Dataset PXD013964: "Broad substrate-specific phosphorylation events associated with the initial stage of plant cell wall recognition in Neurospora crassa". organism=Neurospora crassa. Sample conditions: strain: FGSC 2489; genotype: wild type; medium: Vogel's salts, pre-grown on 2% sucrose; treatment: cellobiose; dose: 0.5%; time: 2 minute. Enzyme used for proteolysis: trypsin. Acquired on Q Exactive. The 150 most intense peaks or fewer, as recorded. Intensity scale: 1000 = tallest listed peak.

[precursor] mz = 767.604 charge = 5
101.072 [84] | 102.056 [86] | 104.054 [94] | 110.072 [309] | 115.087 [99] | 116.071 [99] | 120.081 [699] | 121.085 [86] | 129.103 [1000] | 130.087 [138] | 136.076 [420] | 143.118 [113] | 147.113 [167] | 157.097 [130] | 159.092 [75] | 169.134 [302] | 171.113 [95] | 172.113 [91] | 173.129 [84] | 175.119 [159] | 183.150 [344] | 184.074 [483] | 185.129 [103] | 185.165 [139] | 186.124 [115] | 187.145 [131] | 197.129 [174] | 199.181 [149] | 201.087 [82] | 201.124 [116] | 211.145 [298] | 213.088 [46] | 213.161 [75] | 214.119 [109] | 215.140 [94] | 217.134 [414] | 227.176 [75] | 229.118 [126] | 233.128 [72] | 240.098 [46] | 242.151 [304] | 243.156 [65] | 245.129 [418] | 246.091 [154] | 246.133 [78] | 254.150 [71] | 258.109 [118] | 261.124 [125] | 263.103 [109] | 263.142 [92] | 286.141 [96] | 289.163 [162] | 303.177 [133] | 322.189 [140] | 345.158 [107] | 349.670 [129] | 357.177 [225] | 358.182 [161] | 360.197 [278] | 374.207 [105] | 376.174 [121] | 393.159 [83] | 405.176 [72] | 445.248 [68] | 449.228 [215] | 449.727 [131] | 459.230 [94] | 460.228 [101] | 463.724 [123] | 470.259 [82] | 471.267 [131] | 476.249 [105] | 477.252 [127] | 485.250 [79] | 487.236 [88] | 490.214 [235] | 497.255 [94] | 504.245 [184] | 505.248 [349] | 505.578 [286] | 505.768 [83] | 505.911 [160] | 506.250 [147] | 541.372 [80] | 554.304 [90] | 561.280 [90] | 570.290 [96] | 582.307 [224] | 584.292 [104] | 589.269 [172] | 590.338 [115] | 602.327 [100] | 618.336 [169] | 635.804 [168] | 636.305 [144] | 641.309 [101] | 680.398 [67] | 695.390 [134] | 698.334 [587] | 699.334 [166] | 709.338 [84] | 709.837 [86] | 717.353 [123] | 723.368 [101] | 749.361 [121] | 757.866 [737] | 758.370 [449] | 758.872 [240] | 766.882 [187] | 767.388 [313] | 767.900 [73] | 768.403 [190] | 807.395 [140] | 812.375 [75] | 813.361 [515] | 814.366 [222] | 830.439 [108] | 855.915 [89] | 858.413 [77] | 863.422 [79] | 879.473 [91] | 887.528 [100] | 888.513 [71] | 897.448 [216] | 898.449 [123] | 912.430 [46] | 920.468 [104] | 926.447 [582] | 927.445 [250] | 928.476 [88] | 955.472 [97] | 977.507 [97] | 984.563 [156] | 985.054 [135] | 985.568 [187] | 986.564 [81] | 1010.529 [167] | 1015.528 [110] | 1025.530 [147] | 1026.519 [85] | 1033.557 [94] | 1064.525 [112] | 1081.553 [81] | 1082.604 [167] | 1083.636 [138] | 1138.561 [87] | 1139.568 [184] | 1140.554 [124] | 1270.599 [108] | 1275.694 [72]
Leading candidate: GVPLYAHISDLAGTKKPYVLPVPFMNVLN[Deamidated]GGSHAGGR
ID confidence: high, 90%
Modified residues: deamidation on N29 | Molecular formula: C175H273N47O48S | Theoretical neutral mass: 3833.0087 Da | Cleavages seen: 18 of 36 | Source protein: Enolase (emp-7, Q7RV85) | Position in protein: 127-163 | Protein's organism: Neurospora crassa
Labelled peaks: y1 +R at 175.119, y3 +GG at 289.163, y4 +A at 360.197, y5 +H at 497.255, y6 +S at 584.292, y7 +G at 641.309, y8 +G at 698.334, y8(2+) at 349.670, y9 +N[Deamidated] at 813.361, y10 +L at 926.447, y10(2+) at 463.724, y11 +V at 1025.530, y12 +N at 1139.568, y12(2+) at 570.290, y13 +M at 1270.599, y13(2+) at 635.804, y14(2+) +F at 709.338, y15(2+) +P at 757.866, y16(2+) +V at 807.395, y17(2+) +P at 855.915, b2 +GV at 157.097, b3 +P at 254.150, y12-H2O(2+) at 561.280, y15-NH3(2+) at 749.361, a2 at 129.103, internal VP-CO at 169.134, internal IS-CO at 173.129, internal PL-CO at 183.150, internal LA at 185.129, internal VL-CO at 185.165, internal NV-CO at 186.124, internal VP at 197.129, internal IS at 201.124, internal PL at 211.145, internal VL at 213.161, internal NV at 214.119, internal PF-CO at 217.134, internal DL at 229.118, internal PY-CO at 233.128, internal LAG at 242.151, internal PF at 245.129, internal MN at 246.091, internal PY at 261.124, internal YV at 263.142, internal LN[Deamidated]G at 286.141, internal AHI at 322.189, internal MNV at 345.158, internal DLAG at 357.177, internal PLY at 374.207, internal FMN at 393.159, internal PLYA at 445.248, internal LYAH at 485.250, internal PFMN at 490.214, internal PLYAH at 582.307, internal PLYAHI at 695.390, Imm-M at 104.054, Imm-H at 110.072, Imm-F at 120.081, Imm-Y at 136.076, Imm-F 13C at 121.085, internal LAG 13C at 243.156, internal PF 13C at 246.133, y13(2+) 13C at 636.305, y8 13C at 699.334, y14(2+) 13C at 709.837, y15(2+) 13C at 758.370, y15(2+) 13C2 at 758.872, y9 13C at 814.366, y10 13C at 927.445